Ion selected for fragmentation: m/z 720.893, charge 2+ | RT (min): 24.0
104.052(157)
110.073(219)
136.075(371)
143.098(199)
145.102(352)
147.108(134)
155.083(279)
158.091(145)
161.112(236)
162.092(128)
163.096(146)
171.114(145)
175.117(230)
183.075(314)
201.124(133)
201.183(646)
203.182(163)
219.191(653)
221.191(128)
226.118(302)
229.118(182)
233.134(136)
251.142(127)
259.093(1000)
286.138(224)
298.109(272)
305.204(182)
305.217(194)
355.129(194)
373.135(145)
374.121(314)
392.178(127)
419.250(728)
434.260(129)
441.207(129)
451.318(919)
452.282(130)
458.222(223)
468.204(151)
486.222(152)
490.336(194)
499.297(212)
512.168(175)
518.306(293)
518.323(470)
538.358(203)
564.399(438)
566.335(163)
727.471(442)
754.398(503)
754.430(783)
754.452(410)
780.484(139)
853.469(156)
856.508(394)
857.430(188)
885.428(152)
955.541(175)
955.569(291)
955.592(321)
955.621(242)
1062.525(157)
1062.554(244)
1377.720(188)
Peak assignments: {"y1 +K(+304.21)": 451.318, "y2 +L": 564.399, "y3 +Y": 727.471, "y4 +E": 856.508, "y5 +V": 955.569, "b4": 373.135, "b5 +I": 486.222, "b2-18": 183.075, "b3-18": 298.109, "b4-18": 355.129, "b5-18": 468.204, "a5": 458.222, "int(DGI)": 286.138, "int(VEY)": 392.178, "imm. Y": 136.075}
Peptide call: EADGIVEYLK(+304.21)
Probability correct: 99%
Chemical formula: C58[13C]7H105N14[15N]O21; Calculated mass: 1439.7815 Da; Intensity explained: 26%; Bond coverage: 6 of 9; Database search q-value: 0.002; Source protein: Protein disulfide-isomerase (Ahy_A07g033739, A0A445C9Y8); Position in protein: 132-141; Measured neutral mass: 1439.771 Da

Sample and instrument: Species: Arachis hypogaea. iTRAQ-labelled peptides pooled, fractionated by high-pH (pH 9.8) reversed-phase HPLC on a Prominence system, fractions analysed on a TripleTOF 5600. Sample details: run type: fraction series; material: shell; extract: high-pH reversed-phase peptide fraction; itraq channels: mixed treatment conditions. Protease used: trypsin. Analysis was carried out on TripleTOF 5600.